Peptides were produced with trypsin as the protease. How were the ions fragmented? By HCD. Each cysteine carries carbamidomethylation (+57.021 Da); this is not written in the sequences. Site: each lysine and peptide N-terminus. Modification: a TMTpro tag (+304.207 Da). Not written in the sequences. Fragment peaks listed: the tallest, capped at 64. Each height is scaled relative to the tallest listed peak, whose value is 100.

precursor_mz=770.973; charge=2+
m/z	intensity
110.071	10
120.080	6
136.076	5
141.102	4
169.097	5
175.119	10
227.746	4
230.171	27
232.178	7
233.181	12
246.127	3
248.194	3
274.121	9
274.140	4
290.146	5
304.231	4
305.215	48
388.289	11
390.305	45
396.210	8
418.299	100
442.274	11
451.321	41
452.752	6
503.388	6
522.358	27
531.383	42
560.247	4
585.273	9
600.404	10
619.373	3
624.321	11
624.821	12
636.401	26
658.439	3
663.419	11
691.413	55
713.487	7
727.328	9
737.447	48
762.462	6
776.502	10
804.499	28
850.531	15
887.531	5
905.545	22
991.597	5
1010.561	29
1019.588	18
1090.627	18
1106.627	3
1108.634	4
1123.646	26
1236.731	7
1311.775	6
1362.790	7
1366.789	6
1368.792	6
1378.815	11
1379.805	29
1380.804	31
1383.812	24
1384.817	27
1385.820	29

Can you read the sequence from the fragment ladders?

Since the precursor at m/z 770.973 has charge 2+, its neutral mass is 1539.931 Da.

Take water plus a proton (19.018) as the start and read the y series from the C-terminus:
y1 451.321: +432.303 = K(+304.21)
y2 522.358: +71.037 = A
y3 636.401: +114.043 = N
y4 737.447: +101.046 = T
y5 850.531: +113.084 = L/I
y6 1010.561: +160.030 = C(+57.02)
y7 1123.646: +113.085 = L/I
Last y ion to MH+: 417.29 = L/I with the terminal +304.21

b ladder, read from the N-terminal end, beginning with a proton (1.007):
b1 418.299: +417.292 = L/I with the terminal +304.21
b2 531.383: +113.084 = L/I
b3 691.413: +160.030 = C(+57.02)
b4 804.499: +113.086 = L/I
b5 905.545: +101.046 = T
b6 1019.588: +114.043 = N
b7 1090.627: +71.039 = A
From the final b ion to the full peptide (MH+, water subtracted): 432.30 = K(+304.21)

The sequence assigned to this spectrum is IICITNAK, and its computed mass is 1539.930 Da. Telling L from I takes more than these masses.

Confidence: 99%
Fragment matches: 246.13 = internal-IC-CO, 274.12 = internal-IC, 305.22 = cleaved tag, 390.31 = a1, 418.30 = b1, 451.32 = y1, 503.39 = a2, 522.36 = y2, 531.38 = b2, 619.37 = y3-NH3, 636.40 = y3, 663.42 = a3, 691.41 = b3, 737.45 = y4, 762.46 = precursor-NH3++, 776.50 = a4, 804.50 = b4, 850.53 = y5, 887.53 = b5-H2O, 905.55 = b5, 991.60 = a6, 1010.56 = y6, 1019.59 = b6, 1090.63 = b7, 1106.63 = y7-NH3, 1123.65 = y7